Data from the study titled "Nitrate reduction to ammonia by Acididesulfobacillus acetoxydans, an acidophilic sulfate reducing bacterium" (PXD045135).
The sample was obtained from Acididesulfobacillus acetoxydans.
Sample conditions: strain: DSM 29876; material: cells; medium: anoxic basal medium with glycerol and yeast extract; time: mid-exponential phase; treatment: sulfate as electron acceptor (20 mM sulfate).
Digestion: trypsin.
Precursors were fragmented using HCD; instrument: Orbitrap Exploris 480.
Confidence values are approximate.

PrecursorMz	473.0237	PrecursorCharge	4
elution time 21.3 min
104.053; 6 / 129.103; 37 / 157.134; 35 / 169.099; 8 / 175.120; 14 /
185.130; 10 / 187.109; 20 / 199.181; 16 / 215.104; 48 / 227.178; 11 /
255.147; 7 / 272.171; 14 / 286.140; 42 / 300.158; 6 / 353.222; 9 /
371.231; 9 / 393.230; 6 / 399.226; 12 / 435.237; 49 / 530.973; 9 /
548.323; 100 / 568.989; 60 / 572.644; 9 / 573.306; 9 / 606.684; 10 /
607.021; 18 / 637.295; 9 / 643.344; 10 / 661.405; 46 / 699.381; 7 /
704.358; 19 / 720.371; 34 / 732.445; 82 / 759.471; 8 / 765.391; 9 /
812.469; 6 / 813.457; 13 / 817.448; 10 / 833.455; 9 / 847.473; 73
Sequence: ALNSRLEVLKKEDFAR
Match confidence: strong
Elemental formula: C83H141N25O25 | Monoisotopic mass: 1888.0530 Da | Error: +6.7 ppm | Cleavages seen: 7 of 15
Peak assignments: 175.120: y1+, 393.230: y3+, 637.295: y5+, 765.391: y6+, 530.973: y13+++, 568.989: y14+++, 606.684: y15+++, 185.130: b2+, 813.457: b14-H2O++, 157.134: a2+, 607.021: y15+++ 13C